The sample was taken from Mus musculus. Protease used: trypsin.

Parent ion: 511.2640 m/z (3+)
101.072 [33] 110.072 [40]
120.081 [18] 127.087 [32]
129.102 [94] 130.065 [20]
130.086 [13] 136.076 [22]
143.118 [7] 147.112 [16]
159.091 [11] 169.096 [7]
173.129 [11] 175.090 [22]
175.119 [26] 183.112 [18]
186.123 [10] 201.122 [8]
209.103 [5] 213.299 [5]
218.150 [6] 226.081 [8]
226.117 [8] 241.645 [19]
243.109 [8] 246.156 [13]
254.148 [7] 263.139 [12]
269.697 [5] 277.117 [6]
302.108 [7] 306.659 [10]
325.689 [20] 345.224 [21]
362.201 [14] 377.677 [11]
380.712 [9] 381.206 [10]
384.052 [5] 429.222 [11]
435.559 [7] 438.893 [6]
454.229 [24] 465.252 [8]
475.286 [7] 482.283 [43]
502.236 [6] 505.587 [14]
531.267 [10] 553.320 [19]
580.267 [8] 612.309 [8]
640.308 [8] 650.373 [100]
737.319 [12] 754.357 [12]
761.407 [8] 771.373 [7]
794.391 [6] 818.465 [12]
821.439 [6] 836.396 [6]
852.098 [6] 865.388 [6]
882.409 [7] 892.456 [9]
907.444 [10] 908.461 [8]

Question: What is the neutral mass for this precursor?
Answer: Computed: 1530.770 Da. Method: (m/z − 1.00728) × 3.

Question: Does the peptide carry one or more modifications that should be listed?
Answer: Yes, report cyclisation to pyroglutamate on the N-terminus.

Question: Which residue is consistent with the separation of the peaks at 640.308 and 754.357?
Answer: The observed gap, 114.049, agrees with the residue mass of asparagine (N), 114.043.

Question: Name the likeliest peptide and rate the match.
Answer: (pyro)-QVKDWNQPAHVAR (0.99)

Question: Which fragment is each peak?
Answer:
175.12 y1
246.16 y2
345.22 y3
482.28 y4
241.65 y4++
553.32 y5
650.37 y6
325.69 y6++
454.23 b4
640.31 b5
754.36 b6
377.68 b6++
882.41 b7
465.25 y4-NH3
761.41 y7-NH3
381.21 y7-NH3++
531.27 y9-NH3++
737.32 b6-NH3
865.39 b7-NH3
183.11 a2
612.31 a5
505.59 parent-NH3+++
169.10 int. PA
209.10 int. AH
226.12 int. QP
243.11 int. NQ
101.07 imm Q
110.07 imm H
159.09 imm W

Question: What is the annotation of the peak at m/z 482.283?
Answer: m/z 482.283 is assigned as y4, that is, the last 4 residues (HVAR), charge 1+.

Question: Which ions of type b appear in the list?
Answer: b4, b5, b6 and b7.

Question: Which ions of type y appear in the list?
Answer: y1, y2, y3, y4, y5 and y6.